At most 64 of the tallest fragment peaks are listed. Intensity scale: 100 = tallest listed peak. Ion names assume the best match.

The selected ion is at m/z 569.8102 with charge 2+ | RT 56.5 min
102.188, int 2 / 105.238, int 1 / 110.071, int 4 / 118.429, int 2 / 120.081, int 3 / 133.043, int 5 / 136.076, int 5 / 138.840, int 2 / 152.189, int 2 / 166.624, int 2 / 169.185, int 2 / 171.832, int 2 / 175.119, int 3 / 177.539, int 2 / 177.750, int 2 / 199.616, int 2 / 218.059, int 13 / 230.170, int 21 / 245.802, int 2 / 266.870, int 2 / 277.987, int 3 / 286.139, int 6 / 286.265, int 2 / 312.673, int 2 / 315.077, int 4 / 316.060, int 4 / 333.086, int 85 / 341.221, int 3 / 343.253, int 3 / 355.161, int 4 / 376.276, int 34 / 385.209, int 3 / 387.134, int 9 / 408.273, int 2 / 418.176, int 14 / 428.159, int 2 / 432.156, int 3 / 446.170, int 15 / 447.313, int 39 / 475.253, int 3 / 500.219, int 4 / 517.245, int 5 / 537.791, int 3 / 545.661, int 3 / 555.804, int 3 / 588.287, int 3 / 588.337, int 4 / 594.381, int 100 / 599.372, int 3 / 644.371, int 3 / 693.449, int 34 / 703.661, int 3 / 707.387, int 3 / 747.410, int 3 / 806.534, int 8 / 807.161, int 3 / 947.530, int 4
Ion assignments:
y3	594.381
b3	333.086
y2	447.313
y1	376.276
y4	693.449
cleaved tag	230.170
b4	446.170
a4	418.176
b2	218.059
y5	806.534
int GDL	286.139
a1	133.043
b3-18	315.077
int DLVF	475.253
int GDLV	385.209
immonium F	120.081
b4-18	428.159
Sequences that fit:
#1 C(cam)GDLVFAK(tmt) [firm]
Elemental formula: C48[13C]4H84N11[15N]O14S
Theoretical neutral mass: 1137.6055 Da
Mass error: +0.3 ppm
Share of listed intensity explained: 77%
Backbone bonds with an ion: 6 of 7
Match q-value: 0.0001
Protein: PWWP domain-containing protein (HDGF, A0ABI7X3L9)
Position in protein: 12-19
Precursor neutral mass: 1137.606 Da

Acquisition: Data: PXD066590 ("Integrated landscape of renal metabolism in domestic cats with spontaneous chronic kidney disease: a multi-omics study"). In terms of species, the sample is from Felis catus. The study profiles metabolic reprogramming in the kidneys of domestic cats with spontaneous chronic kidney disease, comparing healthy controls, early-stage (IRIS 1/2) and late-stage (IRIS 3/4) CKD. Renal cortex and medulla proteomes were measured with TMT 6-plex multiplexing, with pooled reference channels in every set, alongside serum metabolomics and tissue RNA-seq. Conditions of this sample: material: kidney medulla. Enzyme: trypsin. Recorded on Orbitrap Fusion Lumos.